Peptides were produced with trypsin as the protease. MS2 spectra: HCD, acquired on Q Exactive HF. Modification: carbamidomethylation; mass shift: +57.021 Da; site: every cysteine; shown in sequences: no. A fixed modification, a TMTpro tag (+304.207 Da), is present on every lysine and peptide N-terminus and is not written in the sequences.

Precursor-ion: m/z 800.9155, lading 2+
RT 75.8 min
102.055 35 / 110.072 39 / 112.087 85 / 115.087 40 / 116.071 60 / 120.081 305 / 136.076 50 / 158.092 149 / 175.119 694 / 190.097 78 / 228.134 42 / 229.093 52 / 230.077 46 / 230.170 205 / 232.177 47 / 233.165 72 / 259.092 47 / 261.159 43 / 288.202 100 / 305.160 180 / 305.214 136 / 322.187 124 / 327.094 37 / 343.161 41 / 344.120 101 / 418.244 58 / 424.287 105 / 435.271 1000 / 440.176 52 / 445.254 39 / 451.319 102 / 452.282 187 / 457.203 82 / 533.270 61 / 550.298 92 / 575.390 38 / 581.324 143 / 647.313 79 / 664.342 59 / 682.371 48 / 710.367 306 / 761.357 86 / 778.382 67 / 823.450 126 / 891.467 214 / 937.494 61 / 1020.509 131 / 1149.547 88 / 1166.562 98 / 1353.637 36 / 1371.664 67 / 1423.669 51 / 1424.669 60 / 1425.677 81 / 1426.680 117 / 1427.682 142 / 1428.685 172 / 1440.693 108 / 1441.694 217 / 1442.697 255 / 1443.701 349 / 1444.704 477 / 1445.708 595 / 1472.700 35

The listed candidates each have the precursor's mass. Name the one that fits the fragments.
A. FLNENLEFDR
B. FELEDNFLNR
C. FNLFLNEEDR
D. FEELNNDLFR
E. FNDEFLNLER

D, FEELNNDLFR.

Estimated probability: 99%
Annotated peaks: y1 (175.119) | y2 (322.187) | y3 (435.271) | y4 (550.298) | y5 (664.342) | y6 (778.382) | y7 (891.467) | y8 (1020.509) | y9 (1149.547) | b1 (452.282) | b2 (581.324) | b3 (710.367) | b4 (823.450) | b5 (937.494) | b7 (1166.562) | y1-NH3 (158.092) | y2-NH3 (305.160) | y3-NH3 (418.244) | y4-NH3 (533.270) | y5-NH3 (647.313) | y6-NH3 (761.357) | a1 (424.287) | a3 (682.371) | LN internal (228.134) | NN internal (229.093) | ND internal (230.077) | LF-CO internal (233.165) | EE internal (259.092) | LF internal (261.159) | NDL internal (343.161) | NND internal (344.120) | LNND internal (457.203) | E immonium (102.055) | R-NH3 immonium (112.087) | F immonium (120.081) | intact tag (305.214)